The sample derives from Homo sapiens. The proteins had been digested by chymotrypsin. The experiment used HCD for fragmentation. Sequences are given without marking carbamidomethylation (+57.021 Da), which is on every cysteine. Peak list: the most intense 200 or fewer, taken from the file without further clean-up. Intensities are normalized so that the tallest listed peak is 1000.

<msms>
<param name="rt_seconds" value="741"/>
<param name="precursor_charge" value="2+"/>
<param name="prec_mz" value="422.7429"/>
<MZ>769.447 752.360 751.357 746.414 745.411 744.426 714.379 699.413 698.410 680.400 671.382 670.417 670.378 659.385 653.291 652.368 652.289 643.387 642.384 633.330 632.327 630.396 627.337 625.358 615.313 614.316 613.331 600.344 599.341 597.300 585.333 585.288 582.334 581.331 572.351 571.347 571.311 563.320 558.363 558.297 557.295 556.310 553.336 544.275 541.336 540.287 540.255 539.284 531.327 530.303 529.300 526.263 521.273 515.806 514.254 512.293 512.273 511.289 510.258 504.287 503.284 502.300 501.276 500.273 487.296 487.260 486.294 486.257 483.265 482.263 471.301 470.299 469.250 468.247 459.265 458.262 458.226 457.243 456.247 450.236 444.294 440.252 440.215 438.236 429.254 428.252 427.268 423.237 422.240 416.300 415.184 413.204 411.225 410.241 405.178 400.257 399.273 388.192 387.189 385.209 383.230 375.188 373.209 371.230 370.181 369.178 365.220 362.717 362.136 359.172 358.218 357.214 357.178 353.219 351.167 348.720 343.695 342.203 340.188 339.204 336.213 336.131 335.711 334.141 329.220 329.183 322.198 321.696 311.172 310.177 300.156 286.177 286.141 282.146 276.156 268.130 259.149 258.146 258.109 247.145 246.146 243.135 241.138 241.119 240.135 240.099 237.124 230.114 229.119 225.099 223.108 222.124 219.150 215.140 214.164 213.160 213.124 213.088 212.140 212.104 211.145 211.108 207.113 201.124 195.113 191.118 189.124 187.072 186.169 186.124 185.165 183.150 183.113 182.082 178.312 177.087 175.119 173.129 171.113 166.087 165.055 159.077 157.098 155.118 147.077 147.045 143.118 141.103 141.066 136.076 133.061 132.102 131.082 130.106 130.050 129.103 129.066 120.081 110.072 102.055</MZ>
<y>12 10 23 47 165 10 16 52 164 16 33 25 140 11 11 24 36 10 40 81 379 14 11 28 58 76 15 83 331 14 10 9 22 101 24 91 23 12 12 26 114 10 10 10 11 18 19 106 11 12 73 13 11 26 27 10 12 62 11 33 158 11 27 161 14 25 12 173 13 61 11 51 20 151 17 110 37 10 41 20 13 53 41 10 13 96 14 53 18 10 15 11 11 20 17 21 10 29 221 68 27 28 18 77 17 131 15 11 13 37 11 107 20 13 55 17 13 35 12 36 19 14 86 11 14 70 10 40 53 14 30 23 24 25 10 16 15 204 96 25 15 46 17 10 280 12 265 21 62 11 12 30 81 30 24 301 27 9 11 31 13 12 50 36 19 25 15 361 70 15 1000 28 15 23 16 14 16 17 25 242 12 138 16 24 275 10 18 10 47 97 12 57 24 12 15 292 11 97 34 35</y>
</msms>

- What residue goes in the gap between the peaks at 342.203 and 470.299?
  The two peaks differ by 128.096; this matches lysine (K), residue mass 128.095.

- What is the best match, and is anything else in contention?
  VLEKEVAG - confident, 99%

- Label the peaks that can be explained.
  102.06: imm E
129.07: y2-H2O
147.08: y2
185.17: a2
186.17: a2 isotope
213.16: b2
214.16: b2 isotope
246.15: y3
282.15: internal EVA-H2O
300.16: internal EVA
339.20: internal KEV-H2O
342.20: b3
353.22: internal LEK-H2O
357.18: y4-H2O
357.21: internal KEV
358.22: internal KEV isotope
369.18: internal EKE-H2O
370.18: internal EKE-H2O isotope
371.23: internal LEK
373.21: y7^2+
375.19: y4
387.19: internal EKE
388.19: internal EKE isotope
428.25: internal KEVA
429.25: internal KEVA isotope
470.30: b4
471.30: b4 isotope
486.26: y5-NH3
487.26: y5-NH3 isotope
500.27: internal LEKE
501.28: internal LEKE isotope
503.28: y5
504.29: y5 isotope
571.35: a5
572.35: a5 isotope
581.33: b5-H2O
582.33: b5-H2O isotope
599.34: b5
600.34: b5 isotope
614.32: y6-H2O
632.33: y6
633.33: y6 isotope
670.42: a6
680.40: b6-H2O
698.41: b6
699.41: b6 isotope
745.41: y7
746.41: y7 isotope
769.45: b7

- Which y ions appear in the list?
  y2, y3, y4, y5, y6 and y7.

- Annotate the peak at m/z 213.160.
  Ion: b2. m/z: 213.160. Corresponds to the first 2 residues (VL), charge 1+.

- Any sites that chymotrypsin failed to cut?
  The missed-cleavage count is 1, with no cut after L2.

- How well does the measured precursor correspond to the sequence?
  m/z (calc) = 422.7424; error = +1.3 ppm.